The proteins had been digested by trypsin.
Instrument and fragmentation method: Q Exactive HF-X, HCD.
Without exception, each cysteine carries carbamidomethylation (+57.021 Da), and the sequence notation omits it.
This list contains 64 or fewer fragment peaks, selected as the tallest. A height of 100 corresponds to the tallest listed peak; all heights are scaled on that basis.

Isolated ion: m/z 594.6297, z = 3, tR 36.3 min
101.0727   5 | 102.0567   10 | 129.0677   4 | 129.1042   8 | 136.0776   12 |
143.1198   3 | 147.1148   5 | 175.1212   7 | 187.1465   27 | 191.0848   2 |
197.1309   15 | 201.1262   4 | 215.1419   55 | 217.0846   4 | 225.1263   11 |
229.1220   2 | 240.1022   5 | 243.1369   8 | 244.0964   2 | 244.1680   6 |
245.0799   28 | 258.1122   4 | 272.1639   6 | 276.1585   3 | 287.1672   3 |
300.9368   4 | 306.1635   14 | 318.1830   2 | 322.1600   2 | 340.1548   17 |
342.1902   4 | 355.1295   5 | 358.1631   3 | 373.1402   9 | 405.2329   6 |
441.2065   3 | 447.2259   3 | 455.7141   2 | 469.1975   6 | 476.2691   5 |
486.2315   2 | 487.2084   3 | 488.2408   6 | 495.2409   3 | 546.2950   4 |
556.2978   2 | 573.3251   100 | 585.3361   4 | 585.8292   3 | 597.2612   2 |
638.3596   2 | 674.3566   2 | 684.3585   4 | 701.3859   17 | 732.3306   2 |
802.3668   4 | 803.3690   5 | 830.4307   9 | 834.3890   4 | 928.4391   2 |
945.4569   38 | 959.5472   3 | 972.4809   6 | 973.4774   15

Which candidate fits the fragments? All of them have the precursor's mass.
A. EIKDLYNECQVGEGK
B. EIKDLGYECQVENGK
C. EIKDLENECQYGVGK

(B)
b and y ion matches: 2 for A, 7 for B and 3 for C.

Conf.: fairly high
Annotation: 101.0727 immonium Q, 102.0567 a1, 129.1042 y1-H2O, 136.0776 immonium Y, 147.1148 y1, 215.1419 a2, 225.1263 b2-H2O, 243.1369 b2, 318.1830 y3, 447.2259 y4, 546.2950 y5, 638.3596 b6-H2O, 674.3566 y6, 834.3890 y7
Probably mixed in: EIDEQPAVMR/2 at m/z 594.30, with 175.1212 y1, 306.1635 y2, 358.1631 b3, 405.2329 y3, 476.2691 y4, 487.2084 b4, 573.3251 y5, 701.3859 y6, 830.4307 y7, 945.4569 y8